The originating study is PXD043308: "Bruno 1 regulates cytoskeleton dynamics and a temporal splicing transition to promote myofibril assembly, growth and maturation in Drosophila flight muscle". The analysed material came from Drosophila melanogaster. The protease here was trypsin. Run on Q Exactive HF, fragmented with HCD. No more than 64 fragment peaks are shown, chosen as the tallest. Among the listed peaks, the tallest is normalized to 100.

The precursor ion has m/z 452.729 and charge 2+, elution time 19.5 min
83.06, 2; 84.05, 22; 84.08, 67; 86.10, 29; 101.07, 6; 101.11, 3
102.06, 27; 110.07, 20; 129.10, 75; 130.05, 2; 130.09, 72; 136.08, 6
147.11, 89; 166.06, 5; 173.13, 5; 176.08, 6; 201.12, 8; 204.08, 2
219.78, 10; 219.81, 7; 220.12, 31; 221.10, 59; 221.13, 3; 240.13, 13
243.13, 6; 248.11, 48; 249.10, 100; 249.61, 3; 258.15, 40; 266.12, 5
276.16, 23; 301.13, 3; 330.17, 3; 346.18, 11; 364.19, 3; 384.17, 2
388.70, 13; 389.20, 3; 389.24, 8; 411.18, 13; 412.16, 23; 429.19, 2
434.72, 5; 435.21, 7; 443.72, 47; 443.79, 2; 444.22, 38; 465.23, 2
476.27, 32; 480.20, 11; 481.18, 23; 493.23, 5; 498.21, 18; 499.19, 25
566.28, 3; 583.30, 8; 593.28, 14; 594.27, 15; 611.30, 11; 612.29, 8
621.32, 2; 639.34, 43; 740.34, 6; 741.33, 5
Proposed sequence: QHYSLEK (prob. 99%)
Modifications: none; Molecular formula: C40H61N11O13; Monoisotopic mass: 903.4450 Da; Intensity explained: 79%; Cleavages seen: 6 of 6
Interpreted peaks: 84.05: imm. E-H2O | 84.08: imm. K-NH3 | 86.10: imm. L/I | 101.07: a1 | 101.11: imm. K | 102.06: imm. E | 110.07: imm. H | 129.10: y1-H2O | 130.09: y1-NH3 | 136.08: imm. Y | 147.11: y1 | 173.13: internal SL-CO | 201.12: internal SL | 243.13: internal LE | 248.11: b2-H2O | 249.10: b2-NH3 | 249.61: b4-H2O++ | 258.15: y2-H2O | 266.12: b2 | 276.16: y2 | 330.17: internal SLE | 346.18: internal YSL-H2O | 364.19: internal YSL | 388.70: y6++ | 389.24: y3 | 411.18: b3-H2O | 412.16: b3-NH3 | 429.19: b3 | 443.72: precursor-H2O++ | 444.22: precursor-NH3++ | 476.27: y4 | 493.23: internal YSLE | 498.21: b4-H2O | 499.19: b4-NH3 | 611.30: b5-H2O | 621.32: y5-H2O | 639.34: y5 | 740.34: b6-H2O